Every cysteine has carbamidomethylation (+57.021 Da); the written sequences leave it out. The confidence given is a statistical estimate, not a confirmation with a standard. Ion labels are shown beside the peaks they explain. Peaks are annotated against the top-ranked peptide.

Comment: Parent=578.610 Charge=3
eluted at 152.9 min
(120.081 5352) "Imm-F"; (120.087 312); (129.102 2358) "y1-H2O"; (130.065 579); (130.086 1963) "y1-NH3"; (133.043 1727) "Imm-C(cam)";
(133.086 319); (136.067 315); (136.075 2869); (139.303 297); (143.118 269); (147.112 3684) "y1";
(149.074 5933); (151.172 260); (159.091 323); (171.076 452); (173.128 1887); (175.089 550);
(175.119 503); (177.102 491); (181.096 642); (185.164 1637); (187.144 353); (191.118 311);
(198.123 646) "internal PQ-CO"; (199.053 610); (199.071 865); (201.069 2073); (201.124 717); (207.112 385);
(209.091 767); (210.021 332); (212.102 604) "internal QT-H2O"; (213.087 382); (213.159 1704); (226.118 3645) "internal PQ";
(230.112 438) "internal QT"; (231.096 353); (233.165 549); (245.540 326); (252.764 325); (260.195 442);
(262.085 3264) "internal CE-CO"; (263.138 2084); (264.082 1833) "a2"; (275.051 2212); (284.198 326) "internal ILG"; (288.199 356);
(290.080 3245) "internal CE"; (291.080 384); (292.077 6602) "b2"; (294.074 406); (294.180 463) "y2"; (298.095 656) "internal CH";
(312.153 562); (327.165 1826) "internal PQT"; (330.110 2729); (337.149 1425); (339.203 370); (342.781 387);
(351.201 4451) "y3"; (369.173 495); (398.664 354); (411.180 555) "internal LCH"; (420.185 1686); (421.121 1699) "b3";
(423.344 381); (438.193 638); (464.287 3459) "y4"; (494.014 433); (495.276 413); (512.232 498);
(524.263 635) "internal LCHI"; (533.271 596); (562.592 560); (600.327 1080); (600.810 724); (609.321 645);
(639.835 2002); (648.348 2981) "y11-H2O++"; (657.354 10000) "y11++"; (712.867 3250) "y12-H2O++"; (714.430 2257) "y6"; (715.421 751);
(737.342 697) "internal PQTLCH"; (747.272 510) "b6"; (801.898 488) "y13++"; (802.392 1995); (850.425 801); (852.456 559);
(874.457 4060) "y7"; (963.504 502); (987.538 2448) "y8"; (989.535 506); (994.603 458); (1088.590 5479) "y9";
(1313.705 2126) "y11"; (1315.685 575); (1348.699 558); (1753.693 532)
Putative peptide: MCEPQTLCHILGFK
Certainty: 0.99
Formula: C75H120N20O21S3
From protein: THO complex subunit 2 (THOC2, Q8NI27)
Protein positions: 238-251
Precursor neutral mass: 1732.808 Da

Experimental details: Derived from Homo sapiens. Conditions of this sample: strain: K562; treatment: none (nuclear proteome); extract: nuclear extract, FASP digest; method: label-free, SAX fractionation; fraction: SAX pH 6. Which fragmentation method? HCD.